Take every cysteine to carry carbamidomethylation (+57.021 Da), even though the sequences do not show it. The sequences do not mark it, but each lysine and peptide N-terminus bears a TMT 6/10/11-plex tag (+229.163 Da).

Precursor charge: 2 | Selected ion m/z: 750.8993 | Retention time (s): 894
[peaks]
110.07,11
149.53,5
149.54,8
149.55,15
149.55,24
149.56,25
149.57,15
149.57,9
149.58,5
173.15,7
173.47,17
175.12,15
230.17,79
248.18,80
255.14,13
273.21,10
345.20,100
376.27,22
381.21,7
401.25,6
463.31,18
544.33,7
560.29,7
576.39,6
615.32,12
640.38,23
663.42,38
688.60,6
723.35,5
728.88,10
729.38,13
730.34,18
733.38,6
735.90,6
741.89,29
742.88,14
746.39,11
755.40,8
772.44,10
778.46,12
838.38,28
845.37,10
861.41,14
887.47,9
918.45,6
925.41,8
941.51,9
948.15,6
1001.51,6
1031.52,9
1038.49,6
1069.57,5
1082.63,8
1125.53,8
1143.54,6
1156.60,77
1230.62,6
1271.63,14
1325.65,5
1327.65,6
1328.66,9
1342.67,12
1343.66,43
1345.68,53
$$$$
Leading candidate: N(deam)SQYDSISK 99%
Mods: deamidation on N1
Mass error: -2.2 ppm
Share of listed intensity explained: 42%
Neutral mass: 1499.784 Da
Residues whose order the peaks leave open: none
Peak assignments:
cleaved tag	230.17
b1	345.20
y1	376.27
y5-NH3^2+	381.21
y2	463.31
b3	560.29
y3	576.39
y4	663.42
b4	723.35
parent-H2O^2+	741.89
y5	778.46
b5	838.38
b6	925.41
y6	941.51
b7	1038.49
y7	1069.57
b8	1125.53
y8	1156.60

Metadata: Species of origin: Thermochaetoides thermophila. The proteins had been digested by trypsin. Setup: Q Exactive Plus, HCD.